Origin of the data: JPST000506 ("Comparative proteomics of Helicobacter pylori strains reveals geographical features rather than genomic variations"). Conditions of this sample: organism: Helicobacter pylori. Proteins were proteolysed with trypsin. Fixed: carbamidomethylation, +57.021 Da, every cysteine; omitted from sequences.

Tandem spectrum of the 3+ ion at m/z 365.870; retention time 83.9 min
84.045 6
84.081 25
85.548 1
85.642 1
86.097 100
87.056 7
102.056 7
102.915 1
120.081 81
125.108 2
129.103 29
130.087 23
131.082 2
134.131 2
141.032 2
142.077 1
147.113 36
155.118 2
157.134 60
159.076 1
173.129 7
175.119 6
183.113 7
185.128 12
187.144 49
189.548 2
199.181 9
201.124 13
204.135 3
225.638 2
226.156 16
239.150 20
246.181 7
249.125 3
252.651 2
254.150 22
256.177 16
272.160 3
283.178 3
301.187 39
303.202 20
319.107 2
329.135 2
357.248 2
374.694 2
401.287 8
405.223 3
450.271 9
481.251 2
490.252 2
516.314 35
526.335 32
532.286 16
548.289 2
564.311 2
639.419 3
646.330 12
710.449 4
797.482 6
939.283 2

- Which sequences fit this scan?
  {"VRFENFGVK": 0.99}

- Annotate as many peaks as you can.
  147.113 [y1 +K] | 246.181 [y2 +V] | 303.202 [y3 +G] | 450.271 [y4 +F] | 225.638 [y4^2] | 564.311 [y5 +N] | 256.177 [b2 +VR] | 532.286 [b4 +FE] | 646.330 [b5 +N] | 129.103 [y1-H2O] | 130.087 [y1-NH3] | 490.252 [y8-NH3^2] | 239.150 [b2-NH3] | 120.081 [b2-NH3^2] | 84.045 [Imm-E-H2O] | 84.081 [Imm-K-NH3] | 87.056 [Imm-N] | 102.056 [Imm-E]
Apparently also in the isolation window: ALLSAIPKPGK/3 at m/z 365.57, with 185.128 [b2] | 204.135 [y2] | 301.187 [y3] | 526.335 [y5] | 639.419 [y6] | 797.482 [y8]